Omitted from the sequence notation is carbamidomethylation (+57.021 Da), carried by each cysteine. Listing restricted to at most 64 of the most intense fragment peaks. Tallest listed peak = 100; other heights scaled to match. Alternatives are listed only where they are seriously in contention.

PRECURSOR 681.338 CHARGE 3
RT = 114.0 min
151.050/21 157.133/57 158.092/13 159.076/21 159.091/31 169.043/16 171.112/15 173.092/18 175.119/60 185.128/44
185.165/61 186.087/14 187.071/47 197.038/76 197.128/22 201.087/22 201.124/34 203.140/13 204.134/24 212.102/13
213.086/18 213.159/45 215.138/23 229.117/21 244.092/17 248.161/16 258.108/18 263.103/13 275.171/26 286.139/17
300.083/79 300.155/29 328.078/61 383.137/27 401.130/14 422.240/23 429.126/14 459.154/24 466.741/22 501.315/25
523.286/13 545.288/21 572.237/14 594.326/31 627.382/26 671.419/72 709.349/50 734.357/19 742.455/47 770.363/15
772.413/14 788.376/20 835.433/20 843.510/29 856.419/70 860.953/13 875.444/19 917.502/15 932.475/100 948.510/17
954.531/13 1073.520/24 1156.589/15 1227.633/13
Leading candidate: ADVTDKGTLDGLFDATFAGK (almost certain, 99%)
Share of listed intensity explained: 21%
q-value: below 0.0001
Source protein: type I site-specific deoxyribonuclease (hsdR, Q5LPW4)
Organism: Ruegeria pomeroyi
Measured neutral mass: 2040.992 Da
Peak identities: 856.419 is y8, 709.349 is y7, 187.071 is b2, 594.326 is y6, 275.171 is y3, 204.134 is y2, 1073.520 is b11, 422.240 is y4, 159.076 is a2, 788.376 is b8, 286.139 is b3, 770.363 is b8-H2O, 523.286 is y5
Further peaks fit a co-eluting peptide: VLADLEGANADQTAGINIVR (3+, m/z 680.69): 175.119 is y1, 213.159 is b2, 501.315 is y4, 671.419 is y6, 742.455 is y7, 843.510 is y8

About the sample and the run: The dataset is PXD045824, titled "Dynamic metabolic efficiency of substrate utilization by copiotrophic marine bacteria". The study covers Alteromonas macleodii and Ruegeria pomeroyi DSS-3. Experimental condition: strain: DSS-3; material: cells; medium: glucose + acetate. Protein cleavage by trypsin. The peptides were measured on Orbitrap Fusion.